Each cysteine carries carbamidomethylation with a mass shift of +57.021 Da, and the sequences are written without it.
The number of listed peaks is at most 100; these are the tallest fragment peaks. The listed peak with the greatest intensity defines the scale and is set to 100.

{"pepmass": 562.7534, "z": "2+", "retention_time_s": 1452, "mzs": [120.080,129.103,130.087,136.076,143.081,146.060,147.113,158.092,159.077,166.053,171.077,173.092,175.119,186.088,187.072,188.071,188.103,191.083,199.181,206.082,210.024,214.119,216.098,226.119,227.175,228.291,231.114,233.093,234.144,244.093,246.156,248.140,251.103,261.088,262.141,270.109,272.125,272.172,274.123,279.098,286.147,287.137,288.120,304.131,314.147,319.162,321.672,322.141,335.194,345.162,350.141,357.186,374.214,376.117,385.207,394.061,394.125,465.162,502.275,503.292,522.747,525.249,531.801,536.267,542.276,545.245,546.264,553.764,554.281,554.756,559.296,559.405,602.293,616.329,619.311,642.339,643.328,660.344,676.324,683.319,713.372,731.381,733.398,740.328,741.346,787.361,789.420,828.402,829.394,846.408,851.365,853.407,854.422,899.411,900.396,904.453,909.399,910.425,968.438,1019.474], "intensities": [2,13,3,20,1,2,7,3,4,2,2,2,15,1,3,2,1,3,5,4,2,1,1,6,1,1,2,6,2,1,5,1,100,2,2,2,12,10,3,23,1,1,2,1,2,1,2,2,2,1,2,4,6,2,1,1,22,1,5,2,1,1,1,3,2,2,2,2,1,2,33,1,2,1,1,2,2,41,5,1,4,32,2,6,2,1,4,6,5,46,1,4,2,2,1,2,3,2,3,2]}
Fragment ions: y1 +R (175.119); y2 +A (246.156); y3 +Q (374.214); y4 +Q (502.275); y5 +G (559.296); y6 +T (660.344); y7 +A (731.381); y8 +D (846.408); b2 +DY (279.098); b3 +D (394.125); b4 +A (465.162); y1-NH3 (158.092); y3-NH3 (357.186); y6-H2O (642.339); y6-H2O++ (321.672); y7-H2O (713.372); y8-H2O (828.402); b2-H2O (261.088); b3-H2O (376.117); a2 (251.103); internal TG (159.077); internal AT (173.092); internal GQ (186.088); internal DA (187.072); internal DAT-H2O (270.109); internal TGQ (287.137); internal DAT (288.120); internal GQQ (314.147); imm. Y (136.076)
Likeliest peptide: DYDATGQQAR
Estimated confidence: confident
Not ruled out: none
Theoretical neutral mass: 1123.4894 Da; Intensity explained: 67%; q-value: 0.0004; Protein match: RuvB-like helicase (A0A8R2AI03); Location: 213-222; Organism: Bombyx mori; Stretches of unproven order: D1-Y2

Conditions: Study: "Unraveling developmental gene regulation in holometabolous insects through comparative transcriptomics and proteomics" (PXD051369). The specimen is from Bombyx mori. The sample: material: whole animal; time: pupa, day 3 post-pupation; stage: pupa. Cleavage enzyme: trypsin. The spectra come from Orbitrap Exploris 480, and fragmentation was by HCD.